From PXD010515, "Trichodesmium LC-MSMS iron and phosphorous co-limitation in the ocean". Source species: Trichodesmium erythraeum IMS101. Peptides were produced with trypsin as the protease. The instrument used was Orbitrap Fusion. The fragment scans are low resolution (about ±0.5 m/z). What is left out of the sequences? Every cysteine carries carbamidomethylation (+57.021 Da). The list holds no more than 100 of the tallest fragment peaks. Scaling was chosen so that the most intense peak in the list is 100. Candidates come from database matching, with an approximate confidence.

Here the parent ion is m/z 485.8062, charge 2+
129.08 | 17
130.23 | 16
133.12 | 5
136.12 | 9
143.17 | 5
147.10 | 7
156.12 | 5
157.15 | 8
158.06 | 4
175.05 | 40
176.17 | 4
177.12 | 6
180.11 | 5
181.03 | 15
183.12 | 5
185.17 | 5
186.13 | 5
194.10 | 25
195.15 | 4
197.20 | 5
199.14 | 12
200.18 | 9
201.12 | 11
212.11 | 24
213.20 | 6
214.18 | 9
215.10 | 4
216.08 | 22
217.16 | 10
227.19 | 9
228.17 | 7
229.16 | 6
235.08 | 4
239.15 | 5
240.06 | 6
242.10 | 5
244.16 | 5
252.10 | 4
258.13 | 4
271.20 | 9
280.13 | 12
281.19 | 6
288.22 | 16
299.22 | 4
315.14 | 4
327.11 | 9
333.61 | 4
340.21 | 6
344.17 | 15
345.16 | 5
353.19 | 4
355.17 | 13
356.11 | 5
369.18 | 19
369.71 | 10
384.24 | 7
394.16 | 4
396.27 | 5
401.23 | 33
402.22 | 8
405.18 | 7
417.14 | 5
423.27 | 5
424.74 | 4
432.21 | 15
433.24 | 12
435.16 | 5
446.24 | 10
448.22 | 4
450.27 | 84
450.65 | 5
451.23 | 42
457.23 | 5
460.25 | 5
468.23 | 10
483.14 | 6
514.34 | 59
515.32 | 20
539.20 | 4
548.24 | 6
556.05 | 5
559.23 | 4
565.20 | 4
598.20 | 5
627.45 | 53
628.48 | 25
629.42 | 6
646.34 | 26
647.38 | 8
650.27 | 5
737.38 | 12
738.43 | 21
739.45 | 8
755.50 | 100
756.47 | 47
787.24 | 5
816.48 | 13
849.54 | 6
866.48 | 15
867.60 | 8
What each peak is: y1 at 175.05, y2 at 288.22, y3 at 401.23, y4 at 514.34, y5 at 627.45, y6 at 755.50, b2 at 216.08, b3 at 344.17, b4 at 457.23, y2-17 at 271.20, y3-17 at 384.24, y6-17 at 738.43, y7-17 at 866.48, b2-17 at 199.14, b3-17 at 327.11, y3 13C at 402.22, y4 13C at 515.32, y5 13C at 628.48, y6-17 13C at 739.45, y6 13C at 756.47, y7-17 13C at 867.60
Candidates, best first:
1. SQQLIILR [very high]
Formula: C43H79N13O12; Intensity explained: 43%; Backbone bonds with an ion: 6 of 7; Organism: Trichodesmium erythraeum; Observed mass: 969.598 Da